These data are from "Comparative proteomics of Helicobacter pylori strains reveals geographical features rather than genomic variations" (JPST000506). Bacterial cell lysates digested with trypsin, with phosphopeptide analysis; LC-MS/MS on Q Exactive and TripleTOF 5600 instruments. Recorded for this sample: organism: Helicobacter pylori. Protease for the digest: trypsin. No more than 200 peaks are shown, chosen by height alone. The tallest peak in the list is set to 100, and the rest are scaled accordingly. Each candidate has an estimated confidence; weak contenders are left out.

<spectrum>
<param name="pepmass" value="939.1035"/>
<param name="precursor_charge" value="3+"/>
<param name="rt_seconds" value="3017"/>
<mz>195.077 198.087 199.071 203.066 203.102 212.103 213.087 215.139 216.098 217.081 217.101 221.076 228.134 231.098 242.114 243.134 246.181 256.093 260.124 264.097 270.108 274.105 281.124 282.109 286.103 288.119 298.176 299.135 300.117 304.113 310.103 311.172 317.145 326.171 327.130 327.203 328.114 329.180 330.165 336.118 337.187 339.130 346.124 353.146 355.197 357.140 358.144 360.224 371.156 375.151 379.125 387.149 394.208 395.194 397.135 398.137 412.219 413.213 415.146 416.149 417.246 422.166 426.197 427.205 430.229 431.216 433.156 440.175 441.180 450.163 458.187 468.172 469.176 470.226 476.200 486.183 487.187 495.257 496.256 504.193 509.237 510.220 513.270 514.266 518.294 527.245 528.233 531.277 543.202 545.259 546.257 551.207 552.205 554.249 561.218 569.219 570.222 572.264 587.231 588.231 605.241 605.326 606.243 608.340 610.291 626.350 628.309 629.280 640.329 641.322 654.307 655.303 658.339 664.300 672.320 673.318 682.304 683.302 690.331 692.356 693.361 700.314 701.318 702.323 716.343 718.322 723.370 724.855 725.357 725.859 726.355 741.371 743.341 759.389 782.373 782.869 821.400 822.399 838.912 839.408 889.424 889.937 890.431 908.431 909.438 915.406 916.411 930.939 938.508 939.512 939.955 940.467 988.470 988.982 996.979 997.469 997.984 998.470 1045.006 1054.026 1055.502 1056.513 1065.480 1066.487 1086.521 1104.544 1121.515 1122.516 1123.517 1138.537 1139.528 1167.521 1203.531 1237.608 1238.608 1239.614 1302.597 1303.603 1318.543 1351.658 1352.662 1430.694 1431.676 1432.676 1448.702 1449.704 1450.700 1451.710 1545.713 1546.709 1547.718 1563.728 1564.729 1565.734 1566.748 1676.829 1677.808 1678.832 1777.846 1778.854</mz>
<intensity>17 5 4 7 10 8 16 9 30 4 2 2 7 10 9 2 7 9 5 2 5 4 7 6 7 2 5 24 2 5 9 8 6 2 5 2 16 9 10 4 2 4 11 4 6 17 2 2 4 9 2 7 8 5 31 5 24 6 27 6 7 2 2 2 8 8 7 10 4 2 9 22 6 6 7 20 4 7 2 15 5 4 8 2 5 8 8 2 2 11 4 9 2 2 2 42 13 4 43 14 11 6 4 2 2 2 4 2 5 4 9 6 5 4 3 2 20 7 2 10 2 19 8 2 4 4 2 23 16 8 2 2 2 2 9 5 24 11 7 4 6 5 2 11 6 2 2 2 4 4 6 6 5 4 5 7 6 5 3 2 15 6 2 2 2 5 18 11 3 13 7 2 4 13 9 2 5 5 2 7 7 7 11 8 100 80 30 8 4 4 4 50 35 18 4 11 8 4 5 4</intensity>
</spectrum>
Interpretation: AETDSATINTTVDPNVMFSESSTGNVK
ID confidence: 90%
Also possible: none found
Cleavages seen: 10 of 26
Ion assignments: y2 246.181; y3 360.224; y4 417.246; a5 476.200; b5-H2O 486.183; b5-H2O isotope 487.187; b5 504.193; y5 518.294; y6 605.326; y7 692.356; y7 isotope 693.361; y8 821.400; y8 isotope 822.399; y9 908.431; y9 isotope 909.438; y10 1055.502; y10 isotope 1056.513